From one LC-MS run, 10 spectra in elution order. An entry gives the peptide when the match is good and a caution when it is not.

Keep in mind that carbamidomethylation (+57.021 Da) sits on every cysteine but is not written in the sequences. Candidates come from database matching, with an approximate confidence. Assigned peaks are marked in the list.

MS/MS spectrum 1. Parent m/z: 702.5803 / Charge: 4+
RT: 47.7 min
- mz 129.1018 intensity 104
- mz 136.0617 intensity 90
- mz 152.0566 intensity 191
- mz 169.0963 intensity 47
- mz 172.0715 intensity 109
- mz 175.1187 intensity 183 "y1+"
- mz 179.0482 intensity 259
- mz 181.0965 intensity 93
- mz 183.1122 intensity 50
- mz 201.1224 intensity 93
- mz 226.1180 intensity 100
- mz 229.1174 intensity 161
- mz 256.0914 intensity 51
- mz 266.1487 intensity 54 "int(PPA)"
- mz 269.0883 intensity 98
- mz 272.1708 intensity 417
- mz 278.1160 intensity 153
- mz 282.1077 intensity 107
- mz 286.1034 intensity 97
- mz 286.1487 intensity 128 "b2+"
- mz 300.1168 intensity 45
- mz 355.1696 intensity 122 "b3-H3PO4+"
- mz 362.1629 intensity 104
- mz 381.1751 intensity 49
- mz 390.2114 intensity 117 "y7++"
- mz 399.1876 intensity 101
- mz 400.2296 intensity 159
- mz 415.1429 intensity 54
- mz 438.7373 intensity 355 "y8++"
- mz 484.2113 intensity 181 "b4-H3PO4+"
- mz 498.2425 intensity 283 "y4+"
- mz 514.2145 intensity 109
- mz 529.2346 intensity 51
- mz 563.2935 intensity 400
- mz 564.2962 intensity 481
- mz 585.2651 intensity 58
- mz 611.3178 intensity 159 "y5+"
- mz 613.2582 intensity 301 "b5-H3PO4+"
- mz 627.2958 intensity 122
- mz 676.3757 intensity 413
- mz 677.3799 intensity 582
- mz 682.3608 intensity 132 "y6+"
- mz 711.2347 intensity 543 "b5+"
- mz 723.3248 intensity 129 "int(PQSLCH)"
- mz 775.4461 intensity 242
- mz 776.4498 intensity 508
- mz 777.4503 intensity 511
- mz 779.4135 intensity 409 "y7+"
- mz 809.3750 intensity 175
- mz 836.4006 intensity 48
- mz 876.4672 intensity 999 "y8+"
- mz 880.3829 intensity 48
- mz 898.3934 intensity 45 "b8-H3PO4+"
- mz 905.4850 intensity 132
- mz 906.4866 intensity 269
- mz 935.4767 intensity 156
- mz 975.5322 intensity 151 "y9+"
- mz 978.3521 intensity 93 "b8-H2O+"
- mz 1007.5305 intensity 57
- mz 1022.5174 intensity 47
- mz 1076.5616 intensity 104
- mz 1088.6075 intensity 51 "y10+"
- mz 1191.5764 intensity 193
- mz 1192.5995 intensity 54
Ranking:
1. RES[Phospho]EEPTSPQSLCHLVPPALGHER picked at isotope +1 (prob. 0.99)

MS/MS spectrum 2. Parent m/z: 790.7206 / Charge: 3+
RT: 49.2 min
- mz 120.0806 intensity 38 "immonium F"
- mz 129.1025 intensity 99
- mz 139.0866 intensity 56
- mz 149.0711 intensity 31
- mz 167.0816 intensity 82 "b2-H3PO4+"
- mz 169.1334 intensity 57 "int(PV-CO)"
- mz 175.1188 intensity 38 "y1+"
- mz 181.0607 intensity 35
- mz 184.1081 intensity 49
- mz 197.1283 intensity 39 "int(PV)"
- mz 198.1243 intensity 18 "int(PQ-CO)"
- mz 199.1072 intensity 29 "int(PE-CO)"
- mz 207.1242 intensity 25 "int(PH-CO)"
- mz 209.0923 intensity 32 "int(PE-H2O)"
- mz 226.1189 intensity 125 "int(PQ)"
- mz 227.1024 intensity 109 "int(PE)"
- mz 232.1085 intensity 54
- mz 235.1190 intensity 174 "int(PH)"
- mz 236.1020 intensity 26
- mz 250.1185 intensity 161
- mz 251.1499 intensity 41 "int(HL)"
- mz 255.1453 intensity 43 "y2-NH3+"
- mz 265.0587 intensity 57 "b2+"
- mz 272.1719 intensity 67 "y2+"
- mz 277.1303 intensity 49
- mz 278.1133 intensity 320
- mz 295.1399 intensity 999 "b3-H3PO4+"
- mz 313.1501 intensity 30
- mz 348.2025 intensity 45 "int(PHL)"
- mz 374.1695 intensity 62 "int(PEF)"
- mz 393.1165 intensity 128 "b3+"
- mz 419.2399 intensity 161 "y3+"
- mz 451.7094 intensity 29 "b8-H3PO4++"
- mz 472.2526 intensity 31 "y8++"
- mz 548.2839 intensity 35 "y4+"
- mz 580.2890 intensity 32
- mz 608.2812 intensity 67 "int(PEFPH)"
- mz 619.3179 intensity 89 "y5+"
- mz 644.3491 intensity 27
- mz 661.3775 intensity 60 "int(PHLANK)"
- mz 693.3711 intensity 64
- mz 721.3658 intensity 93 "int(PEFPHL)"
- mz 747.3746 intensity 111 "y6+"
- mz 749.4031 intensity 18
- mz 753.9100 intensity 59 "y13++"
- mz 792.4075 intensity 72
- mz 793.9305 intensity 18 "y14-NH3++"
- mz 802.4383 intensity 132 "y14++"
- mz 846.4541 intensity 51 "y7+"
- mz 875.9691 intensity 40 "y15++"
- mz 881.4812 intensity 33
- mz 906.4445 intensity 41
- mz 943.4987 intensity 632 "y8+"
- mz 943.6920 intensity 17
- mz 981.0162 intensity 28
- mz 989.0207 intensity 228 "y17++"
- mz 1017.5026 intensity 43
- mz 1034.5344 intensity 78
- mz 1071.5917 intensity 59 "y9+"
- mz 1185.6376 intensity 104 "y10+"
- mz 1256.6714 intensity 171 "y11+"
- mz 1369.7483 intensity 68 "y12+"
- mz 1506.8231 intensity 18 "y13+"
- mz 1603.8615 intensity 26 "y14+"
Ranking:
1. S[Phospho]PQPEFPHLANKPVQAEFPR picked at isotope +1 (prob. 0.99)

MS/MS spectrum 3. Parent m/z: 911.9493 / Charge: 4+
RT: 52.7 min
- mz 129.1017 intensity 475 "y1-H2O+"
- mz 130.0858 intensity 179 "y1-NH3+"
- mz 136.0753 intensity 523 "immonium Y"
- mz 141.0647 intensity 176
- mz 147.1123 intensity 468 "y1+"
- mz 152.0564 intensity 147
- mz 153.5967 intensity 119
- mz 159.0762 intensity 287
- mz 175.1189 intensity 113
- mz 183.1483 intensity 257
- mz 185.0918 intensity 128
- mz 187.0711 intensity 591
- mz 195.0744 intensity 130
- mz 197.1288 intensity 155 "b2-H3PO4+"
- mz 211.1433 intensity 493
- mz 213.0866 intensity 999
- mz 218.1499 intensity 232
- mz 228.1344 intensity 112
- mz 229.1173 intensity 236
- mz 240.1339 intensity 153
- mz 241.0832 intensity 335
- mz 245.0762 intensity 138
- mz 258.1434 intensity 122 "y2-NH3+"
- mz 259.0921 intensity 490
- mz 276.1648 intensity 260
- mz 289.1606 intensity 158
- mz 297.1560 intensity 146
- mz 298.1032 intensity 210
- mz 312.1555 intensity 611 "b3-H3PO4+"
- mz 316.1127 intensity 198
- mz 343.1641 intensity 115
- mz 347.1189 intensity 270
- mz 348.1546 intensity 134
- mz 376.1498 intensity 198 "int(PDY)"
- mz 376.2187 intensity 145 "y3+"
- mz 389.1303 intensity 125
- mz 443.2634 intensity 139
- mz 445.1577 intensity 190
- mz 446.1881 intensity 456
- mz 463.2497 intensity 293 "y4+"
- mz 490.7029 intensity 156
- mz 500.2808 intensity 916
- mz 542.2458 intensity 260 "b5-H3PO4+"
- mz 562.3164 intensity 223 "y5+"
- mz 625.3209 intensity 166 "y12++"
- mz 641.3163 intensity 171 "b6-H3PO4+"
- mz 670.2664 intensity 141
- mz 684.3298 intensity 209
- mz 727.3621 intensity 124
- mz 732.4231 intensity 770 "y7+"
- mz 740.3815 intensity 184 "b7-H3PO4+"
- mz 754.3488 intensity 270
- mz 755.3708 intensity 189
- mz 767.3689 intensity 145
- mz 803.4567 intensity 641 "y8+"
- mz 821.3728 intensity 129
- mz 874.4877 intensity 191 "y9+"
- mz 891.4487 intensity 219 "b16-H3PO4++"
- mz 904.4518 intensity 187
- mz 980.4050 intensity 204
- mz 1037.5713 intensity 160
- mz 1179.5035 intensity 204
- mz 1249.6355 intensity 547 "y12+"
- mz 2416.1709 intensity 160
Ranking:
1. T[Phospho]LDTEVVEKPTKEETVVENATPDYAAGLVSTQK picked at isotope +2 (prob. 0.85)

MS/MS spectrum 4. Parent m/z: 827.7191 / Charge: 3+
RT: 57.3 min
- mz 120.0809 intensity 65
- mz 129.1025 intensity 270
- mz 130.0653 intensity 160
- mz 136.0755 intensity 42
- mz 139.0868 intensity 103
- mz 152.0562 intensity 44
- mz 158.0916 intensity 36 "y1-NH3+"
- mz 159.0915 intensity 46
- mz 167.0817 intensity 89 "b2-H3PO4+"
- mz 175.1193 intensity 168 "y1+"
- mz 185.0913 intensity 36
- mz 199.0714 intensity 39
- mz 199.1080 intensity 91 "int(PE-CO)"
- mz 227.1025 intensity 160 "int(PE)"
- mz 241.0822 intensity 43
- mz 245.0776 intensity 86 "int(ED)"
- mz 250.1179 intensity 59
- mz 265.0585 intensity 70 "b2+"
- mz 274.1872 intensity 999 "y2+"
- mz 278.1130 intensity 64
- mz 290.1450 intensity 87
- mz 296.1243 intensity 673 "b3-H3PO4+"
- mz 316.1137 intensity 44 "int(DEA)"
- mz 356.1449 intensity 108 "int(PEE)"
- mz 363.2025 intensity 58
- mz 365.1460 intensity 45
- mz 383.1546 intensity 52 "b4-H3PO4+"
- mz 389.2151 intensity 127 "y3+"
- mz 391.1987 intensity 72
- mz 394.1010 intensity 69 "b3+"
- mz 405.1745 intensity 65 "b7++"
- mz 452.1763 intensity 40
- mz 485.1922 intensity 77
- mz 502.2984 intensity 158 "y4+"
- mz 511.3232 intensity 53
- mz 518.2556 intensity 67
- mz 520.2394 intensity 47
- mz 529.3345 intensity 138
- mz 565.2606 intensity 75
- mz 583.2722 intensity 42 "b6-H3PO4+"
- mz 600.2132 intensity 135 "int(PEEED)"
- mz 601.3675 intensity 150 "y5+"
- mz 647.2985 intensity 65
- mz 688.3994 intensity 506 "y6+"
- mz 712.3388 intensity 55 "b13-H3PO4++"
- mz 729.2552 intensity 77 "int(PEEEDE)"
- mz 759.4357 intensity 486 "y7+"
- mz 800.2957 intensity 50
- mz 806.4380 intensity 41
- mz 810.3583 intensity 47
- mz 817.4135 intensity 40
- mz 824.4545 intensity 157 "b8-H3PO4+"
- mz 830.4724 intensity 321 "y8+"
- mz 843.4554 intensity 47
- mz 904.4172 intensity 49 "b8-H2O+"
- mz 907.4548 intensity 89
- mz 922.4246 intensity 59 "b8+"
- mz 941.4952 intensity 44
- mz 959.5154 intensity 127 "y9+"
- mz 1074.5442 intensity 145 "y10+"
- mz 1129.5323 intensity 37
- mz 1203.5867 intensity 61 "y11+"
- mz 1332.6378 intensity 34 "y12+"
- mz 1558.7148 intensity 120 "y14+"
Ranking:
1. S[Phospho]PESSIKIPEEEDEAASVLDVR picked at isotope +1 (prob. 0.98)

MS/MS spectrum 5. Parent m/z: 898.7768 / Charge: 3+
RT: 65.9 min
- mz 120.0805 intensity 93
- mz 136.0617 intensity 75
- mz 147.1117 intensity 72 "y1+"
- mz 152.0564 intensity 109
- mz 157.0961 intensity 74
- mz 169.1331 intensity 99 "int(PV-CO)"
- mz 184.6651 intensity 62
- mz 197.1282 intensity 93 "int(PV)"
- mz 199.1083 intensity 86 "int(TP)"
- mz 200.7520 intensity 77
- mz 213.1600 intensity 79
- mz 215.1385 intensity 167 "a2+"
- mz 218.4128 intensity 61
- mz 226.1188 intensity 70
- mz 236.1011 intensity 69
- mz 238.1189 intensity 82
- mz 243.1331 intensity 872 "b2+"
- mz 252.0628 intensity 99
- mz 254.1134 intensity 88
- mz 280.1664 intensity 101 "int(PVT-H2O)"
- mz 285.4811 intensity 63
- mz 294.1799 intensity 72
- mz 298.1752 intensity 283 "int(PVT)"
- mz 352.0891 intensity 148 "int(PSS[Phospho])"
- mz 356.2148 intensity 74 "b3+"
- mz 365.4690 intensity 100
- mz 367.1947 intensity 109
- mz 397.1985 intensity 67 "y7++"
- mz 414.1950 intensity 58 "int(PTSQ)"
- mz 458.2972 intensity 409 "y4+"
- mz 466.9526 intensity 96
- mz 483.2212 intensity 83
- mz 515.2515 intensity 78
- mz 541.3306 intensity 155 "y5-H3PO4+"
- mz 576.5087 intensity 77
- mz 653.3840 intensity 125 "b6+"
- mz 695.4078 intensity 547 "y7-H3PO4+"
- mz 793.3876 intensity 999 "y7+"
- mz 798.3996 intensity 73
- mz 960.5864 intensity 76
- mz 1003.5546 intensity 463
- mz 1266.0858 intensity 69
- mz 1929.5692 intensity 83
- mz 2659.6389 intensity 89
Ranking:
1. IEIPVTPTSQSVPSS[Phospho]PSIPGT[Phospho]PTLK picked at isotope +1 (prob. 0.50)
2. IEIPVTPTSQSVPS[Phospho]SPSIPGT[Phospho]PTLK picked at isotope +1 (prob. 0.20)
3. IEIPVTPTSQS[Phospho]VPSSPSIPGT[Phospho]PTLK picked at isotope +1 (prob. 0.10)

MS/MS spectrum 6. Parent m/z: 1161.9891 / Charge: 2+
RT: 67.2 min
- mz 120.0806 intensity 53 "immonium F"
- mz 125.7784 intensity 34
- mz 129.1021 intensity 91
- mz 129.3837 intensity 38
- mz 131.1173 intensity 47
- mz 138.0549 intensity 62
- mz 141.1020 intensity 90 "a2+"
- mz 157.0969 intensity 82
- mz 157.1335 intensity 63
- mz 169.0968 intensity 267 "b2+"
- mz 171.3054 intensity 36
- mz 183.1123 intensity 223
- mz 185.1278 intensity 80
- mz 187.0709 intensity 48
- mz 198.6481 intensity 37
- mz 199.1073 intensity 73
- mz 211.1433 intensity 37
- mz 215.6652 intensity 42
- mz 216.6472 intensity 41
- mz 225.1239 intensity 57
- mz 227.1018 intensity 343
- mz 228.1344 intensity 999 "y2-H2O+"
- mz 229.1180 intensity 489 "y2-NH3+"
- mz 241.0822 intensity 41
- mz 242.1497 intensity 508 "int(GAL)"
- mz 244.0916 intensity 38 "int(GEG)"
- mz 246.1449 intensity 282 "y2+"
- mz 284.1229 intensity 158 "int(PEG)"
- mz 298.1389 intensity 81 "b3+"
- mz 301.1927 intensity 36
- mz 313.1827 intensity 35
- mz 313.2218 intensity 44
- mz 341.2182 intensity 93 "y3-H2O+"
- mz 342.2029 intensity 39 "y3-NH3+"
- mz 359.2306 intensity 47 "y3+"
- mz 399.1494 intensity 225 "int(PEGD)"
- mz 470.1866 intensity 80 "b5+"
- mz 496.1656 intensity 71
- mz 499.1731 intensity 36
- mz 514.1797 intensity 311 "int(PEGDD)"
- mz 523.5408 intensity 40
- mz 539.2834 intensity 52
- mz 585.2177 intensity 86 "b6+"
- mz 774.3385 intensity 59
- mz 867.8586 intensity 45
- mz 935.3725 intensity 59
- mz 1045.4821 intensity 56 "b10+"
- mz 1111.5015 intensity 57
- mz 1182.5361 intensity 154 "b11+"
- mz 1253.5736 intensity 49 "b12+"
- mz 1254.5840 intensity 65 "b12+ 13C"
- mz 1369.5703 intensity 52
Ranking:
1. APEGDDFLSLHADS[Phospho]DGEGALQV (prob. 0.90)

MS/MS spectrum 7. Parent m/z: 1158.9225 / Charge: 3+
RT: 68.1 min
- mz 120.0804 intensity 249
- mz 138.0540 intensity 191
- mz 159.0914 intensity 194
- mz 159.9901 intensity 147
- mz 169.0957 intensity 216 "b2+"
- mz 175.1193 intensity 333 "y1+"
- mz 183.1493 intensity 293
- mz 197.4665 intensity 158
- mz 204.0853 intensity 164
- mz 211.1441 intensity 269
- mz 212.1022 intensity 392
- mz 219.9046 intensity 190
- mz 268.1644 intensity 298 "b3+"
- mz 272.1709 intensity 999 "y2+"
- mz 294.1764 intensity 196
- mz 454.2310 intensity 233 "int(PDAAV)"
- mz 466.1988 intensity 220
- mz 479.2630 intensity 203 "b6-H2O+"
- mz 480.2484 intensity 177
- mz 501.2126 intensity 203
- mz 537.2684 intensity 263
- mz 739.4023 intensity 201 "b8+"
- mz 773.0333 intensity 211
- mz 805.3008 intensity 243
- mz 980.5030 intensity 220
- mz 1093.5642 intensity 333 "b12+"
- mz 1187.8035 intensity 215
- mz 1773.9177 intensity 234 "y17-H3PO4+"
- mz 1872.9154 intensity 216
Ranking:
1. APVAGTLEPDAAVTPIVPNPASLTHSLAAICS[Phospho]PR picked at isotope +1 (prob. 0.55)

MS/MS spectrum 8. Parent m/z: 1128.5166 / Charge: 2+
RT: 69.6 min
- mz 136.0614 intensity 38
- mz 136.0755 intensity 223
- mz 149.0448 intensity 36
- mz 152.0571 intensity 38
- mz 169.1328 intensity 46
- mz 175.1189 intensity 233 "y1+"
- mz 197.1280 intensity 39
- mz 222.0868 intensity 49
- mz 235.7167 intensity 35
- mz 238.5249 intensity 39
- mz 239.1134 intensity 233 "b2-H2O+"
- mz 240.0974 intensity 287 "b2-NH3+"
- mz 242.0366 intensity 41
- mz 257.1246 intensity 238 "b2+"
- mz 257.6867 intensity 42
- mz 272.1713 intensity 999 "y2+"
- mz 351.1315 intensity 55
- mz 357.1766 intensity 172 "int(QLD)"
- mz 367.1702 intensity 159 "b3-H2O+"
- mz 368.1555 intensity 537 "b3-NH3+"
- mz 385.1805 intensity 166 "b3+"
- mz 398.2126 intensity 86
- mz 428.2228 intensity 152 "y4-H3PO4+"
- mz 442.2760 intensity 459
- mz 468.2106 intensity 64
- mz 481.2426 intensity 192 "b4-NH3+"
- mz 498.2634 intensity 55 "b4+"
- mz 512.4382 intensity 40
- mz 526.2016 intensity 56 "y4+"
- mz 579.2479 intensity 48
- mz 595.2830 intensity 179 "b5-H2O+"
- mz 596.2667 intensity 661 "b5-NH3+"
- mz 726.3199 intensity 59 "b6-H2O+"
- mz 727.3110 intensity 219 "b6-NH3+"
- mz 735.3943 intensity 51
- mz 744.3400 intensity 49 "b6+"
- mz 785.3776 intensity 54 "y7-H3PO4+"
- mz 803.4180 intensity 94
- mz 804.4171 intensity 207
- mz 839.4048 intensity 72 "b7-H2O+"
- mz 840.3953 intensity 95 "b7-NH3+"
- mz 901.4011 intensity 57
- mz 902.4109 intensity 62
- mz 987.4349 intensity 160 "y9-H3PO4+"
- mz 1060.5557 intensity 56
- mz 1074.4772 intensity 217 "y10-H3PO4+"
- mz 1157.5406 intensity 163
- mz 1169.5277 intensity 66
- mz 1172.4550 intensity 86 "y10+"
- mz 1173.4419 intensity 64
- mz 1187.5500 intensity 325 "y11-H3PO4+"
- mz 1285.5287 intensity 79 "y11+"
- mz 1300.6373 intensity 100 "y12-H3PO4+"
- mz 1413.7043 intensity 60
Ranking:
1. QQQLDMLILSSDLEDSS[Phospho]PR picked at isotope +1 (prob. 0.90)
2. QQQLDMLILSSDLEDS[Phospho]SPR picked at isotope +1 (prob. 0.05)

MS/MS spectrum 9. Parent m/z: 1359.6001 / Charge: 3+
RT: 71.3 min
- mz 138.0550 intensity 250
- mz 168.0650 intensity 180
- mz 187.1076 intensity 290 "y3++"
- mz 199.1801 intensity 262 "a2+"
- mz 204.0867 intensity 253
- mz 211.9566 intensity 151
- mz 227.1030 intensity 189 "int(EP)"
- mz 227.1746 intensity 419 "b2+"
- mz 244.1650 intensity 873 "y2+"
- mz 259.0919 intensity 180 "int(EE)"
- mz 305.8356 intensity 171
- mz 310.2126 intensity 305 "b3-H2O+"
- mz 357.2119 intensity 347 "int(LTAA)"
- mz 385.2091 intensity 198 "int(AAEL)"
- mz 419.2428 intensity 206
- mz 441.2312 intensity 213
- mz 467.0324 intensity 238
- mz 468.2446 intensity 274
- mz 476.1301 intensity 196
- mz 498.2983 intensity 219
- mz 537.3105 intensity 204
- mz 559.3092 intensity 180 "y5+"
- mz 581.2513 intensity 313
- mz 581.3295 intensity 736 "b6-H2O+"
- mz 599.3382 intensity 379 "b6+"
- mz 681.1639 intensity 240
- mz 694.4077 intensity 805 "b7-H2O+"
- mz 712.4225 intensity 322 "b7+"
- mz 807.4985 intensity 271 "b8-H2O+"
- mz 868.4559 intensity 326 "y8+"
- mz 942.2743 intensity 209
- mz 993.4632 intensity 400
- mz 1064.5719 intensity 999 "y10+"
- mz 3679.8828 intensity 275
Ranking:
1. LLTAAELLLDYDTGSEEAEEGAES[Phospho]S[Phospho]QEPVAHTVSEPK picked at isotope +1 (prob. 0.10)
2. LLTAAELLLDYDTGS[Phospho]EEAEEGAESS[Phospho]QEPVAHTVSEPK picked at isotope +1 (prob. 0.10)
3. LLTAAELLLDYDTGS[Phospho]EEAEEGAES[Phospho]SQEPVAHTVSEPK picked at isotope +1 (prob. 0.10)
4. LLTAAELLLDYDT[Phospho]GSEEAEEGAESS[Phospho]QEPVAHTVSEPK picked at isotope +1 (prob. 0.05)

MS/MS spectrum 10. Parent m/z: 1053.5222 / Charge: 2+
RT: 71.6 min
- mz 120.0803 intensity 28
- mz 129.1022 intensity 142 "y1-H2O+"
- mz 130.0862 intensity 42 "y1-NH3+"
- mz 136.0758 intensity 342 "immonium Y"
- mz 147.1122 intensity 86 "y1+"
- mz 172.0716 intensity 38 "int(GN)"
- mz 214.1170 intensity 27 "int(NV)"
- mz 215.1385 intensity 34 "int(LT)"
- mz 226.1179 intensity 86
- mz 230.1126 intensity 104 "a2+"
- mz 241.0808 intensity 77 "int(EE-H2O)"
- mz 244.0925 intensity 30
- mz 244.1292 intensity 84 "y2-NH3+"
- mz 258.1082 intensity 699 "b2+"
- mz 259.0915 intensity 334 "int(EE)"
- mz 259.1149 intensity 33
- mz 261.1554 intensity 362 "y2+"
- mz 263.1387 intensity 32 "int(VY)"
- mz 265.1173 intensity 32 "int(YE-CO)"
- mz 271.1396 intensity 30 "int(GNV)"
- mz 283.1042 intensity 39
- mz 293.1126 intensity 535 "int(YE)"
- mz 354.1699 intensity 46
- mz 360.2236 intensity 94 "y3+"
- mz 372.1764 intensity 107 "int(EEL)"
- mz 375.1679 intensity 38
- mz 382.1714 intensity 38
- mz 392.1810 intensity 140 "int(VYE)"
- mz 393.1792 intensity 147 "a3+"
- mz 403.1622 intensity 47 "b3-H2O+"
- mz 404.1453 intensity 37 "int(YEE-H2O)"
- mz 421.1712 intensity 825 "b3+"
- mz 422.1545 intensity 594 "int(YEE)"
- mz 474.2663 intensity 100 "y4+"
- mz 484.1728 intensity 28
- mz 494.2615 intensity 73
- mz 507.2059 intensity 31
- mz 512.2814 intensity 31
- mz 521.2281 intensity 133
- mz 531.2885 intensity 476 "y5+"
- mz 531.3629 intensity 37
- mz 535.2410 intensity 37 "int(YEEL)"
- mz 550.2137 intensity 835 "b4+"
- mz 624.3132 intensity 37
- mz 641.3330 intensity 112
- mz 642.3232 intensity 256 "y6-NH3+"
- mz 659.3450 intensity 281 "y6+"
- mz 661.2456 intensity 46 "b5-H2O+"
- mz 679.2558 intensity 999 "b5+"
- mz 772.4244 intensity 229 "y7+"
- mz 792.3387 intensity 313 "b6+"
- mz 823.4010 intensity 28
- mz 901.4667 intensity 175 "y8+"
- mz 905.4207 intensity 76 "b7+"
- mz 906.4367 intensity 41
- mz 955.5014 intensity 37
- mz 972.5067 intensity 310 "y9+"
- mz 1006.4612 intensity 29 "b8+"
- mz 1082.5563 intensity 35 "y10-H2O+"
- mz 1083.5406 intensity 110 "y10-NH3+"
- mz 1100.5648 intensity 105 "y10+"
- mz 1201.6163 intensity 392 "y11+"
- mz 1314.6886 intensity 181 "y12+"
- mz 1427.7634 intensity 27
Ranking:
1. [Carbamyl]-DVYEELLTQAEIQGNVNK (prob. 0.90)

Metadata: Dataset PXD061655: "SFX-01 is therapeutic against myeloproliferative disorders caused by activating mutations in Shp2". The sample was taken from Mus musculus. The study tests whether the sulforaphane complex SFX-01 inhibits hyperactive Shp2 in a Ptpn11 D61G mouse model of Noonan syndrome. For phosphoproteomics, CD11b+ myeloid bone marrow cells from wild-type or Ptpn11 D61G heterozygous mice were treated with PBS or 10 µM SFX-01 for 2 h, and their phosphopeptides were profiled. Recorded for this sample: material: CD11b+ myeloid bone marrow cells; genotype: Ptpn11 D61G heterozygous; time: 2 h; medium: serum-free medium; extract: TiO2-enriched phosphopeptides. The digestion used trypsin. Run on Q Exactive.